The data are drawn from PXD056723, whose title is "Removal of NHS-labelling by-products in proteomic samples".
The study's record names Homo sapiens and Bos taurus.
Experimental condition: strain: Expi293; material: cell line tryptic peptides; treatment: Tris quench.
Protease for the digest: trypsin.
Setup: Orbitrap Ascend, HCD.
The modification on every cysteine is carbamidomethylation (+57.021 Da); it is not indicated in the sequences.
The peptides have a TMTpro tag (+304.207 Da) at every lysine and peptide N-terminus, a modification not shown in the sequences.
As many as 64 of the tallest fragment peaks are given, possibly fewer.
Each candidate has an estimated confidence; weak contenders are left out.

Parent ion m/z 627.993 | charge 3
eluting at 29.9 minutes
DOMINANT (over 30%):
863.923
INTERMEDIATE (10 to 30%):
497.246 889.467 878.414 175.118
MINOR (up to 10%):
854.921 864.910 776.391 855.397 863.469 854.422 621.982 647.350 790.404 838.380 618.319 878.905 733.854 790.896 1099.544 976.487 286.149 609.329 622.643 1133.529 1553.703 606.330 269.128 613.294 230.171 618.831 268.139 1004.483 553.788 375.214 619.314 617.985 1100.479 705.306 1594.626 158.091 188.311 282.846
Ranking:
#1 SSGGREDLESSGLQR: 90%
Formula: C69[13C]7H129N23[15N]2O30
Monoisotopic mass: 1880.9513 Da
Matched intensity: 38%
Bond coverage: 8 of 14
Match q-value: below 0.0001
Precursor neutral mass: 1880.957 Da
Order not fixed by the main ion series: S1-R5, S10-G12
Labelled peaks: 175.118 is y1; 647.350 is y6; 776.391 is y7; 889.467 is y8; 1004.483 is y9; 1133.529 is y10; 375.214 is b5(2+); 497.246 is b7(2+); 553.788 is b8(2+); 618.319 is b9(2+); 733.854 is b12(2+); 790.404 is b13(2+); 854.422 is b14(2+); 158.091 is y1-NH3; 286.149 is y2-NH3; 621.982 is p-H2O(3+); 854.921 is b14(2+) iso1